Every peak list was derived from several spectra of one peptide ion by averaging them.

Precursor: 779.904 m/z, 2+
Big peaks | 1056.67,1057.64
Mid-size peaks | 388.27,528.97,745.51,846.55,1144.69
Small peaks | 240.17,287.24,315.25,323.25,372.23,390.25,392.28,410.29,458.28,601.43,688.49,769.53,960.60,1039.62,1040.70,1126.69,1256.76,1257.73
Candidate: MGNLSPLTGSQGQIR
Probability: 0.90
Mods: none
Formula: C64H111N21O22S
Matched intensity: 85%
Order taken from the database: M1-N3, L4-S5, P6-L7, Q11-R15
What each peak is:
y5 601.43
y6 688.49
y7 745.51
y8 846.55
y10 1056.67
y10²⁺ 528.97
y12 1256.76
y10-NH3 1039.62
a4 388.27
y10-NH3 isotope 1040.70
y10 isotope 1057.64
y12 isotope 1257.73

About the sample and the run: This one is from Zea mays. Fragmented using HCD. The fragment scans are low resolution (about ±0.5 m/z).